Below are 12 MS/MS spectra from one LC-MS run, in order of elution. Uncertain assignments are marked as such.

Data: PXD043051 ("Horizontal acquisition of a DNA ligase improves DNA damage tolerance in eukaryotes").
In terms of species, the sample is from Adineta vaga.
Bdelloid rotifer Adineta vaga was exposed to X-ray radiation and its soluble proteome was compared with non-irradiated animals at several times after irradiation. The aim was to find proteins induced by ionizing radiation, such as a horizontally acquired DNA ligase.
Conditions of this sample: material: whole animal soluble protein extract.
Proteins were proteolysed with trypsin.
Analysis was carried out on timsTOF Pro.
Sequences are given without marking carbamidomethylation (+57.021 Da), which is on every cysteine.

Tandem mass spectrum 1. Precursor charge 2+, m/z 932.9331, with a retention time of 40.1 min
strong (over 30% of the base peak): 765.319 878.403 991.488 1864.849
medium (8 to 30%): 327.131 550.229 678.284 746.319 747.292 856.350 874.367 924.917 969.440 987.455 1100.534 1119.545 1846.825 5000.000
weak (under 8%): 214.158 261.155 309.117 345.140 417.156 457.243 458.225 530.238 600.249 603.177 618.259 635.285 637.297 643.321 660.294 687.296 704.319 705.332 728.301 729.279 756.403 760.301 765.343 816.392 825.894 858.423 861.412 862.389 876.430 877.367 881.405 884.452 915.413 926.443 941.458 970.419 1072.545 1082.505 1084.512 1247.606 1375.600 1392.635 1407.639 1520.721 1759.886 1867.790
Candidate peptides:
* ESQLCQQLLSQCENK (confidence 99%)
Modified residues: only the fixed ones
Precursor error: +3.3 ppm
Matched intensity: 74%
Bond coverage: 10 of 14
Interpreted peaks: y2 (261.155) | b3-H2O (327.131) | b3 (345.140) | internal CQQ (417.156) | b4 (458.225) | internal QLCQ (530.238) | y4 (550.229) | b5-H2O (600.249) | b5 (618.259) | y5 (678.284) | y11++ (704.319) | b6-H2O (728.301) | b6-NH3 (729.279) | b6 (746.319) | y6 (765.319) | b7 (874.367) | y7 (878.403) | b8-H2O (969.440) | b8-NH3 (970.419) | b8 (987.455) | y8 (991.488) | a9 (1072.545) | b9 (1100.534) | y9 (1119.545) | y10 (1247.606) | y11 (1407.639) | y12 (1520.721) | precursor (1864.849)

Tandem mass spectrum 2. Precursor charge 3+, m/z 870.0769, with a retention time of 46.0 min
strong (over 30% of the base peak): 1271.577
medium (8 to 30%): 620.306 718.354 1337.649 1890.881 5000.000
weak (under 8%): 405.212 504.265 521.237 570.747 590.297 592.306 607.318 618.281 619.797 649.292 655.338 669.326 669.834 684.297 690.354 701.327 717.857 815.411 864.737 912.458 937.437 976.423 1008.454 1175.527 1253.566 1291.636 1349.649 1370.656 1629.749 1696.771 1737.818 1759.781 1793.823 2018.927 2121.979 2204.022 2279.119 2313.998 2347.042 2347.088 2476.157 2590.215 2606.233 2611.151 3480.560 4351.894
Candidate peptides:
* LYQGQQPPPGGDVPPTGDEGNKDEL (confidence 90%)
Modified residues: none
Precursor error: -0.0 ppm
Matched intensity: 68%
Bond coverage: 9 of 24
Interpreted peaks: b3 (405.212) | y4 (504.265) | internal PPPGGD (521.237) | b5 (590.297) | a6 (690.354) | b6-NH3 (701.327) | b6 (718.354) | b7 (815.411) | b8 (912.458) | y19-NH3++ (937.437) | y9 (976.423) | y12-H2O (1253.566) | y12 (1271.577) | b13 (1337.649) | y13 (1370.656) | y17 (1696.771) | y18 (1793.823) | y19 (1890.881) | y20 (2018.927) | y22 (2204.022)

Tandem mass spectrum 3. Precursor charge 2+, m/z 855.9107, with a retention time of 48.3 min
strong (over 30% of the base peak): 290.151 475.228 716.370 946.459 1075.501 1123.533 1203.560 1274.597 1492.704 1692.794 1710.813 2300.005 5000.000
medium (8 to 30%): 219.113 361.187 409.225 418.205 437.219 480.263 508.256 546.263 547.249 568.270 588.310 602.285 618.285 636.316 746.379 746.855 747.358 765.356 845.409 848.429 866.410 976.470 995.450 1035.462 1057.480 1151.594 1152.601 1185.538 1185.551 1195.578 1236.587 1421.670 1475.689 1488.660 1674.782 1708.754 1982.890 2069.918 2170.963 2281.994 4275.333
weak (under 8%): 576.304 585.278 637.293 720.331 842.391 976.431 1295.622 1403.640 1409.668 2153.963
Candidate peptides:
* FAAFAQETEQIGNER (confidence 99%)
Modified residues: none
Precursor error: +3.5 ppm
Matched intensity: 58%
Bond coverage: 11 of 14
Interpreted peaks: b2 (219.113) | b3 (290.151) | internal AAFA (361.187) | a4 (409.225) | y3 (418.205) | b4 (437.219) | y4 (475.228) | a5 (480.263) | b5 (508.256) | y5 (588.310) | y10++ (602.285) | b6 (636.316) | y6 (716.370) | y13++ (746.855) | b7 (765.356) | y7 (845.409) | b8 (866.410) | y8 (946.459) | b9 (995.450) | y9 (1075.501) | y10-H2O (1185.551) | y10 (1203.560) | b11 (1236.587) | y11 (1274.597) | y12 (1421.670) | y13-NH3 (1475.689) | y13 (1492.704) | precursor (1710.813)

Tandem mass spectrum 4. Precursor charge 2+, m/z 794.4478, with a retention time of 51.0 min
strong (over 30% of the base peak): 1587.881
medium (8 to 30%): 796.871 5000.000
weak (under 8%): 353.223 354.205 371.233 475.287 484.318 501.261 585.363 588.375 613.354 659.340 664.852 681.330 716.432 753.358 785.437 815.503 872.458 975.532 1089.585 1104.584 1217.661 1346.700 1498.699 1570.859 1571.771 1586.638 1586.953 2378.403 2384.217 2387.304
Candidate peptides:
* KLELECVQLSQIK (confidence 99%)
Modified residues: only the fixed ones
Precursor error: +6.8 ppm
Matched intensity: 71%
Bond coverage: 9 of 12
Interpreted peaks: b3-H2O (353.223) | b3-NH3 (354.205) | b3 (371.233) | y4 (475.287) | b4 (484.318) | a5 (585.363) | y5 (588.375) | b5 (613.354) | b11++ (664.852) | y6 (716.432) | precursor-H2O++ (785.437) | y7 (815.503) | b7 (872.458) | y8 (975.532) | y9 (1104.584) | y10 (1217.661) | y11 (1346.700) | precursor (1587.881)

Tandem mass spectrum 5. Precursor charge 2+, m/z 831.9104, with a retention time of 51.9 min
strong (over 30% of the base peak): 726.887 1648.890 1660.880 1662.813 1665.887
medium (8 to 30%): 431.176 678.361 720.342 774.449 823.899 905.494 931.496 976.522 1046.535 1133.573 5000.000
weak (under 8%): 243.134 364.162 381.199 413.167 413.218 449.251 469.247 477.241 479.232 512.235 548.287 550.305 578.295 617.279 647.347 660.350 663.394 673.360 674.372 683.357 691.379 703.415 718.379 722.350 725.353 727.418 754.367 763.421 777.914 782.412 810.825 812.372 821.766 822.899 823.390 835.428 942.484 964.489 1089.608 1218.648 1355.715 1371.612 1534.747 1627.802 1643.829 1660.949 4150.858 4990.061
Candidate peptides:
* DDVTVSNVLGSYTHR (confidence 90%)
Modified residues: none
Precursor error: +3.2 ppm
Matched intensity: 20%
Bond coverage: 5 of 14
Interpreted peaks: b4-H2O (413.167) | y3 (413.218) | b4 (431.176) | b5-H2O (512.235) | b6 (617.279) | y6 (720.342) | b8-H2O (812.372) | precursor-H2O++ (822.899) | precursor-NH3++ (823.390) | y9 (1046.535) | y10 (1133.573) | precursor (1662.813)

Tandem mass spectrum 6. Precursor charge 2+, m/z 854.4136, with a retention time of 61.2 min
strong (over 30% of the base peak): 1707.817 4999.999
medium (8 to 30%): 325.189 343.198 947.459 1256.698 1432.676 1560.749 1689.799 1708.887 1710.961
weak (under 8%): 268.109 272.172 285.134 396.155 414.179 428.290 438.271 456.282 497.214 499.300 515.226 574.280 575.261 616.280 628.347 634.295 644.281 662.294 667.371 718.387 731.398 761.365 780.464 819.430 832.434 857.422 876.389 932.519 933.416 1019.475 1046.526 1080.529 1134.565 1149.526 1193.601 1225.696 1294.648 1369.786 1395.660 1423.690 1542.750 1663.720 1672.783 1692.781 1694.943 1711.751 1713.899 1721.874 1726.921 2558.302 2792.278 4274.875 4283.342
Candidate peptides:
* FHETFVDGFENLPR (confidence 99%)
Modified residues: none
Precursor error: +4.3 ppm
Matched intensity: 48%
Bond coverage: 11 of 13
Interpreted peaks: y2 (272.172) | b2 (285.134) | internal NLP (325.189) | b3 (414.179) | b4-H2O (497.214) | y4 (499.300) | b4 (515.226) | y5 (628.347) | b5-H2O (644.281) | b5 (662.294) | b6 (761.365) | y7 (832.434) | b7 (876.389) | b8 (933.416) | y8 (947.459) | y9 (1046.526) | y10 (1193.601) | y11 (1294.648) | y12 (1423.690) | y13-H2O (1542.750) | y13 (1560.749) | precursor (1707.817)

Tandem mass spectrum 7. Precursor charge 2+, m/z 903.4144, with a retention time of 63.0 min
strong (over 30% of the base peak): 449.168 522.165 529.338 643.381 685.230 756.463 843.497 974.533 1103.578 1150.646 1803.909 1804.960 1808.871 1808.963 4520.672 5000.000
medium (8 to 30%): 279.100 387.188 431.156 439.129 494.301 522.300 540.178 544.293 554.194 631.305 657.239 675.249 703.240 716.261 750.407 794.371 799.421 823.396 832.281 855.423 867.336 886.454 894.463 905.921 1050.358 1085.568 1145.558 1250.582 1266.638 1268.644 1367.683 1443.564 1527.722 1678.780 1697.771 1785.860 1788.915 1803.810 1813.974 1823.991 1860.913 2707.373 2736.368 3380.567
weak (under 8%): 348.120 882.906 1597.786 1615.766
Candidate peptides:
* DYCTYEMSINPTLAK (confidence 99%)
Modified residues: only the fixed ones
Precursor error: +7.2 ppm
Matched intensity: 45%
Bond coverage: 9 of 14
Interpreted peaks: b2 (279.100) | b3 (439.129) | b4-H2O (522.165) | y5 (529.338) | b4 (540.178) | internal CTYE (554.194) | y6 (643.381) | a5 (675.249) | b5-H2O (685.230) | b5 (703.240) | y7 (756.463) | b6 (832.281) | y8 (843.497) | y9 (974.533) | b8 (1050.358) | y10-H2O (1085.568) | y10 (1103.578) | y11 (1266.638) | y12 (1367.683) | y13 (1527.722)
Likely co-fragmented peptide: VTEGVVDVIVYPSANDK [z=2] - b4 (387.188) | y6 (631.305) | y7 (794.371) | b8 (799.421)

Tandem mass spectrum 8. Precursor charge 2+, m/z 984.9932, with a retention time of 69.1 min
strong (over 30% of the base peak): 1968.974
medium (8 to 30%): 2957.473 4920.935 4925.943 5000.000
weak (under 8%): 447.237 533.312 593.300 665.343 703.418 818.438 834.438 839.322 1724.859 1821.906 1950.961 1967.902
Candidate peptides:
* FPGGSYDDAIKDGILLCK (confidence 90%)
Modified residues: only the fixed ones
Precursor error: +2.8 ppm
Matched intensity: 58%
Bond coverage: 6 of 17
Interpreted peaks: y4 (533.312) | y6 (703.418) | y7 (818.438) | b8 (839.322) | y16 (1724.859) | y17 (1821.906) | precursor (1968.974)

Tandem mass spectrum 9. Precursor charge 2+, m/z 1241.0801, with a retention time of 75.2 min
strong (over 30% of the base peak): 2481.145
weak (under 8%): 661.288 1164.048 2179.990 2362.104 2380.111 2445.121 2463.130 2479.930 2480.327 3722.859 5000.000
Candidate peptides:
* ENLNQGFTHGFLLSFDNEQDR (confidence 60%)
Interpreted peaks: y5 (661.288) | precursor (2481.145)

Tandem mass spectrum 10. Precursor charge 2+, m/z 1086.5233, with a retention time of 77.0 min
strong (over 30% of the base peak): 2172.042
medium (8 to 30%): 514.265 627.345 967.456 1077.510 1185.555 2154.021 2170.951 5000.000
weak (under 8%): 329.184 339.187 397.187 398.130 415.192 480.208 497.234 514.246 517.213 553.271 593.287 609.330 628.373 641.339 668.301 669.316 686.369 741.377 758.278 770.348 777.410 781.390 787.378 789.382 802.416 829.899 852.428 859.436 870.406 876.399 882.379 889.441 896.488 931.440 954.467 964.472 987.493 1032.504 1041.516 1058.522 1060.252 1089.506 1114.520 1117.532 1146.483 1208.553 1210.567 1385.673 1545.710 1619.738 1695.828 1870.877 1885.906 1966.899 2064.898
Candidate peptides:
* GQTQVLCTVAFDALDSQYR (confidence 99%)
Modified residues: only the fixed ones
Precursor error: +0.2 ppm
Matched intensity: 67%
Bond coverage: 12 of 18
Interpreted peaks: internal TQV (329.184) | b4-H2O (397.187) | b4 (415.192) | b5-NH3 (497.234) | b5 (514.265) | y4 (553.271) | y10++ (593.287) | b6-H2O (609.330) | b6 (627.345) | y5 (668.301) | b7-NH3 (770.348) | y6 (781.390) | b7 (787.378) | y14++ (829.899) | y7 (852.428) | b8-H2O (870.406) | y8 (967.456) | b9 (987.493) | b10-NH3 (1041.516) | b10 (1058.522) | precursor-H2O++ (1077.510) | y9 (1114.520) | y10 (1185.555) | y12 (1385.673) | y13 (1545.710) | y16 (1885.906) | precursor (2172.042)

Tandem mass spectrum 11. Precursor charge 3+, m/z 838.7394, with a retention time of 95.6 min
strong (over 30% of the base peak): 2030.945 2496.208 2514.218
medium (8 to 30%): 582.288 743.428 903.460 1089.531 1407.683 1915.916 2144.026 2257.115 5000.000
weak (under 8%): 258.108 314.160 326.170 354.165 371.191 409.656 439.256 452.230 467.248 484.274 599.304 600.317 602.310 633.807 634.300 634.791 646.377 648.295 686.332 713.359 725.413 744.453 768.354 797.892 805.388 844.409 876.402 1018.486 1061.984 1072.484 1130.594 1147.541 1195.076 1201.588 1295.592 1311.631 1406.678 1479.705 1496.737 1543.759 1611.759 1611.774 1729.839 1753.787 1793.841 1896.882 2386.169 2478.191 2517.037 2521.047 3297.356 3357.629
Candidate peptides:
* QEILDWWHGFLADCPTGLLDK (confidence 99%)
Modified residues: only the fixed ones
Precursor error: -3.4 ppm
Matched intensity: 58%
Bond coverage: 12 of 20
Interpreted peaks: b2 (258.108) | b3-NH3 (354.165) | b3 (371.191) | y8++ (452.230) | b4-NH3 (467.248) | b4 (484.274) | b5 (599.304) | y6 (646.377) | b10-NH3++ (648.295) | b11++ (713.359) | y7-H2O (725.413) | y7 (743.428) | b6-NH3 (768.354) | y8 (903.460) | y9 (1018.486) | b18-NH3++ (1061.984) | y10 (1089.531) | b9-H2O (1147.541) | b10-NH3 (1295.592) | b11-H2O (1407.683) | b12-NH3 (1479.705) | b12 (1496.737) | y14 (1543.759) | b13 (1611.759) | y15 (1729.839) | b14-H2O (1753.787) | y16 (1915.916) | y17 (2030.945) | y18 (2144.026) | y19 (2257.115) | y20 (2386.169) | precursor (2514.218)

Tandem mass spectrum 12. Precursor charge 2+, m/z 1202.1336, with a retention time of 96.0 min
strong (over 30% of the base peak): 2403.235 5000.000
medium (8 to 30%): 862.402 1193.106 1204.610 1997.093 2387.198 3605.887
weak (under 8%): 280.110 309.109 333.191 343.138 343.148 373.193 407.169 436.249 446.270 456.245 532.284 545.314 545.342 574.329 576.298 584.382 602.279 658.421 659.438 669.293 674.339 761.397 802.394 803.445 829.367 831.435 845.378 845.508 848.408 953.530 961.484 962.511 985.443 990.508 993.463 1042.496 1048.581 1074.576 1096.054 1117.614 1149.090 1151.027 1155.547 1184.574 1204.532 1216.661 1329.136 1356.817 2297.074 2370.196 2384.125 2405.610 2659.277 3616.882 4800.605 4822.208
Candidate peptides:
* CFVPNMIGGASQADIAILVISAR (confidence 90%)
Modified residues: only the fixed ones
Precursor error: +3.2 ppm
Matched intensity: 19%
Bond coverage: 7 of 22
Interpreted peaks: a2 (280.110) | y3 (333.191) | b3 (407.169) | y4 (446.270) | y5 (545.342) | y6 (658.421) | b7-NH3 (845.378) | b7 (862.402) | y21++ (1048.581) | precursor-H2O++ (1193.106) | y20 (1997.093)